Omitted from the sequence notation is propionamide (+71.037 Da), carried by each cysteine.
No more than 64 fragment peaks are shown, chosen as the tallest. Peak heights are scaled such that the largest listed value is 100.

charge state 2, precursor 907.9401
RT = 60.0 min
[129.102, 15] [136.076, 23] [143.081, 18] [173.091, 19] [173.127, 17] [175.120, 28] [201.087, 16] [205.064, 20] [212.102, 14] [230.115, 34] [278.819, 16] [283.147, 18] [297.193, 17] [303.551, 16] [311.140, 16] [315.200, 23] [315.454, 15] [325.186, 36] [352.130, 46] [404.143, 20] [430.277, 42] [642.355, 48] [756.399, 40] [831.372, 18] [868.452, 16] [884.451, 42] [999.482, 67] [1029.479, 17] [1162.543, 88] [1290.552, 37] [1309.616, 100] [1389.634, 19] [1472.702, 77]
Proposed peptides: {"AASIYFYDQNPDAALR": 0.99}
Molecular formula: C82H119N21O26
Calculated monoisotopic mass: 1813.8635 Da
Matched intensity: 65%
Bond coverage: 11 of 15
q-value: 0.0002
Measured neutral mass: 1813.866 Da
Termini: one end was not made by the enzyme
What each peak is:
mz,ion
175.120,y(1)
430.277,y(4)
642.355,y(6)
756.399,y(7)
884.451,y(8)
999.482,y(9)
1162.543,y(10)
1309.616,y(11)
1472.702,y(12)
143.081,b(2)
230.115,b(3)
212.102,b(3)-H2O
325.186,b(4)-H2O
311.140,int(YF)
136.076,immonium Y

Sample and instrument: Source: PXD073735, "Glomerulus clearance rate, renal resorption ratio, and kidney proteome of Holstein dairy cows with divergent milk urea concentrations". The sample was taken from Bos taurus. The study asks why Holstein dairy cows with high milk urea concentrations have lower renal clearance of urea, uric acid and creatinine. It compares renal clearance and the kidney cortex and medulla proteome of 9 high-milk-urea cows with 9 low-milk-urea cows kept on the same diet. For digestion, trypsin was used. Instrument of acquisition: Q Exactive HF.